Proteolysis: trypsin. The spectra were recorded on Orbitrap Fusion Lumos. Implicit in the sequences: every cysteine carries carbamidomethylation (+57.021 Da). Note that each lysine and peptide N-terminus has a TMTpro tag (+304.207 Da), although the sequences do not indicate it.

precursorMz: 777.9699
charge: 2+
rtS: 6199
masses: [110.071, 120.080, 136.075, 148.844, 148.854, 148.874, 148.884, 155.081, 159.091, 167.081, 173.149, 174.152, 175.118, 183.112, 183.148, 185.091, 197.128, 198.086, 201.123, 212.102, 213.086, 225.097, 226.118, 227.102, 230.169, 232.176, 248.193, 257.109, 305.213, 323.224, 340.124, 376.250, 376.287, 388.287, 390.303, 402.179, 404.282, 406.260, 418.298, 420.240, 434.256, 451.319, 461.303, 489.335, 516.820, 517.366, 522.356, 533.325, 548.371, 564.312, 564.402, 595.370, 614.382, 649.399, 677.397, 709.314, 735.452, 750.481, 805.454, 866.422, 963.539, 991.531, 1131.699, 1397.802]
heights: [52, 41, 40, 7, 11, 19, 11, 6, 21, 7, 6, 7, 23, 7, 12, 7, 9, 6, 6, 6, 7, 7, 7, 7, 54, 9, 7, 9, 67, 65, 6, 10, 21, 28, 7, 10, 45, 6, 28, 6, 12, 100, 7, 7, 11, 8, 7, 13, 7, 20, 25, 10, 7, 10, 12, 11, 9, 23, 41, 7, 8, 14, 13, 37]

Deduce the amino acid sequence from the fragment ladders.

Neutral mass 1553.925 Da (precursor m/z 777.9699, 2+).

Beginning at water plus a proton (19.018), read the y ions from the C-terminus:
y1 451.319: +432.301 = K(+304.21)
y2 564.402: +113.083 = L/I
y3 750.481: +186.079 = W
Subtract the last y ion from the whole peptide (MH+): 804.45 = a gap that this step does not resolve

b series read N-terminus first; origin at a proton (1.007):
b1 404.282: +403.275 = V with the terminal +304.21
b2 564.312: +160.030 = C(+57.02)
b3 677.397: +113.085 = L/I
b4 805.454: +128.057 = Q
b5 991.531: +186.077 = W
Spacing between the final b ion and MH+ minus water: 545.39 = perhaps K(+304.21) + L/I (order unknown)

The spectrum matches VCLQWLK, whose calculated mass is 1553.925 Da. Note that the steps do not separate L from I.

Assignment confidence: 0.98
Assigned peaks: 451.319 (y1 +K); 564.402 (y2 +L); 750.481 (y3 +W); 404.282 (b1 +V); 564.312 (b2 +C); 677.397 (b3 +L); 805.454 (b4 +Q); 991.531 (b5 +W); 376.287 (a1); 649.399 (a3); 963.539 (a5); 402.179 (internal CLQ); 159.091 (immonium W); 305.213 (tag ion)